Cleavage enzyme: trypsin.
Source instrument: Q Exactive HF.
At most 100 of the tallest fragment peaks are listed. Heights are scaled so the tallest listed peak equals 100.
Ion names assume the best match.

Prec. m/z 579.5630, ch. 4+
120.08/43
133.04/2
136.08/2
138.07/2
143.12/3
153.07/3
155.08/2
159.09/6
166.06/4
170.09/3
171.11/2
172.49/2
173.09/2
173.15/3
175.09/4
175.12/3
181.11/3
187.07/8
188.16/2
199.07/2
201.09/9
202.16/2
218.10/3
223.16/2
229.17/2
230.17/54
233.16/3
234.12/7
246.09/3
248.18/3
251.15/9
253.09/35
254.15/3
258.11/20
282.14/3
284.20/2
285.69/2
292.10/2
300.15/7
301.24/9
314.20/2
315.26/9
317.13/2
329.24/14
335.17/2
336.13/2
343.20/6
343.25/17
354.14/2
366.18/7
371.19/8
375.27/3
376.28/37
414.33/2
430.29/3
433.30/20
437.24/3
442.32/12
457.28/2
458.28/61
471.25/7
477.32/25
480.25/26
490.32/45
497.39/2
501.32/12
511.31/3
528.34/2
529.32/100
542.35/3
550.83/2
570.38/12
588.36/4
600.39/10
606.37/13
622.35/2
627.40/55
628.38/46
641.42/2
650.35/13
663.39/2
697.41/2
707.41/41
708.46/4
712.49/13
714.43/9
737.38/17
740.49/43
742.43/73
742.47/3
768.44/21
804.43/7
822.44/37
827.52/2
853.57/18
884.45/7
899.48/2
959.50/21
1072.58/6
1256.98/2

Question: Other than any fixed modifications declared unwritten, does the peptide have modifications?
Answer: Yes. To report: a TMT 6/10/11-plex tag on the N-terminus and a TMT 6/10/11-plex tag on K17.

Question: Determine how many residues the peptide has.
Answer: The peptide has 17 residues.

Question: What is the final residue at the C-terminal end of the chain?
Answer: Lysine, written K.

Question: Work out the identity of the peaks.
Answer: 376.28 -> y1 +K[+229.1629] | 477.32 -> y2 +T | 606.37 -> y3 +E | 707.41 -> y4 +T | 822.44 -> y5 +D | 959.50 -> y6 +H | 480.25 -> y6(2+) | 1072.58 -> y7 +I | 329.24 -> b1 +[+229.1629]-V | 458.28 -> b2 +E | 529.32 -> b3 +A | 628.38 -> b4 +V | 742.43 -> b5 +N | 588.36 -> y3-H2O | 804.43 -> y5-H2O | 471.25 -> y6-H2O(2+) | 511.31 -> b3-H2O | 301.24 -> a1 | 430.29 -> a2 | 501.32 -> a3 | 600.39 -> a4 | 714.43 -> a5 | 143.12 -> internal AV-CO | 171.11 -> internal AV | 173.09 -> internal EA-CO | 187.07 -> internal EG | 201.09 -> internal EA | 218.10 -> internal NM-CO | 223.16 -> internal IH-CO | 246.09 -> internal NM | 251.15 -> internal IH | 253.09 -> internal HD | 258.11 -> internal AEG | 282.14 -> internal EAV-H2O | 284.20 -> internal GII | 300.15 -> internal EAV | 317.13 -> internal NMA | 336.13 -> internal HDT-H2O | 354.14 -> internal HDT | 366.18 -> internal IHD | 371.19 -> internal AEGI | 230.17 -> cleaved tag

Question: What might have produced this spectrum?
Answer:
  [+229.1629]-VEAVNMAEGIIHDTETK[+229.1629]: 0.99
Likely interfering peptide: [+229.1629]-LVQGILFSC[+57.0215]GGK[+229.1629]/3 at m/z 579.68, with 433.30 -> y2 | 442.32 -> b2 | 490.32 -> y3 | 570.38 -> b3 | 627.40 -> b4 | 650.35 -> y4 | 737.38 -> y5 | 740.49 -> b5 | 853.57 -> b6 | 884.45 -> y6